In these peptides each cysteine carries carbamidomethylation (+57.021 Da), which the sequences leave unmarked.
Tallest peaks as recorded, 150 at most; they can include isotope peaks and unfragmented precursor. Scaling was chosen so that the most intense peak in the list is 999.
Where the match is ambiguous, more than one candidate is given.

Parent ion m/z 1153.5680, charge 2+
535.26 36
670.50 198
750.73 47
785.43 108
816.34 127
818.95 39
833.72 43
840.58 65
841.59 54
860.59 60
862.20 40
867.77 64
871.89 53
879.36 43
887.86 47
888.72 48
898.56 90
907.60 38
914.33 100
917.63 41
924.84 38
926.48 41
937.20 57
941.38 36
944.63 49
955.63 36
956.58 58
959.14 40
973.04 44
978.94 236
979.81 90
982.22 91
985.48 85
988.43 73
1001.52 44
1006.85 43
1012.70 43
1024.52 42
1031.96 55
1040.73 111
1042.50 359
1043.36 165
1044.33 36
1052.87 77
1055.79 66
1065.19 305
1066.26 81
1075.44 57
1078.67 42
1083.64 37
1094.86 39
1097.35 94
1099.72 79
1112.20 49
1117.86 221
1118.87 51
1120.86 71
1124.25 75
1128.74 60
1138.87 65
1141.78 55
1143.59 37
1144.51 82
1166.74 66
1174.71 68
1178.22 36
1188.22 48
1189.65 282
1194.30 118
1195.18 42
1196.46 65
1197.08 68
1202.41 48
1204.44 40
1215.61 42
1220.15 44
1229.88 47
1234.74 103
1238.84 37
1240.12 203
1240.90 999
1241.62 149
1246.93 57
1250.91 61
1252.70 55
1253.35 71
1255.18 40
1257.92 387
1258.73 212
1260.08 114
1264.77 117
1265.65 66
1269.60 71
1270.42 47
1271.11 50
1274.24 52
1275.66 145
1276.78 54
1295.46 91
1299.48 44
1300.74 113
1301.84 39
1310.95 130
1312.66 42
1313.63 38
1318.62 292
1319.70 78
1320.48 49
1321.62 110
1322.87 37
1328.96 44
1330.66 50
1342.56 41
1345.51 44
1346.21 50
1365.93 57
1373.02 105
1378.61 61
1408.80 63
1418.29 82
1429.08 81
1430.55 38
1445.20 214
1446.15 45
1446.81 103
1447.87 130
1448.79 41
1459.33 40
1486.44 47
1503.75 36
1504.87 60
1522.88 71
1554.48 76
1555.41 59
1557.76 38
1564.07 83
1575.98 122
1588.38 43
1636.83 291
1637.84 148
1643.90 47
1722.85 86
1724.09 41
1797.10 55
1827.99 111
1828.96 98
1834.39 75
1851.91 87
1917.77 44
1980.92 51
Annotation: 670.50 (y_5), 785.43 (y_6 +D), 898.56 (y_7 +L), 985.48 (y_8 +S), 1042.50 (y_9 +G), 1189.65 (y_10 +F), 1318.62 (y_11 +E), 1446.81 (y_12 +K), 1575.98 (y_13 +E), 1722.85 (y_14 +F), 1851.91 (y_15 +E), 1980.92 (y_16 +E), 1040.73 (y_17(2+) +V), 1097.35 (y_18(2+) +L), 860.59 (b_7), 1117.86 (b_9 +KE), 1264.77 (b_10 +F), 1321.62 (b_11 +G), 1408.80 (b_12 +S), 1636.83 (b_14 +LD), 1300.74 (y_11-H2O), 1557.76 (y_13-H2O), 982.22 (y_16-H2O(2+)), 1099.72 (b_9-H2O), 1504.87 (b_13-NH3), 1144.51 (prec-H2O(2+)), 1043.36 (y_9 M+1), 1118.87 (b_9 M+1), 1265.65 (b_10 M+1), 1301.84 (y_11-H2O M+1), 1319.70 (y_11 M+1), 1637.84 (b_14 M+1)
Leading candidate: LLVEEFEKEFGSLDCSYIK
Conf.: 99%
Modifications: only the fixed ones; Calculated mass: 2305.1188 Da; Precursor error: +1.1 ppm; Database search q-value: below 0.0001; Order not shown by the fragments: C15-K19

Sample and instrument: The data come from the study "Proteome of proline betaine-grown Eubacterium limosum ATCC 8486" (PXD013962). The sample originates from Eubacterium limosum. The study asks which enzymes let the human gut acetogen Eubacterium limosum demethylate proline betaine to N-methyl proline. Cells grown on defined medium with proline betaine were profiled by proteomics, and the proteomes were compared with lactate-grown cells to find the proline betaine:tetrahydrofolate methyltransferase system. Conditions of this sample: strain: ATCC 8486; material: cells; medium: defined medium with 50 mM proline betaine; treatment: growth substrate proline betaine. Protein digestion was performed with trypsin. The mass spectrometer used for acquisition was Orbitrap Fusion. Low-resolution MS/MS; allow 0.5 m/z on fragment masses.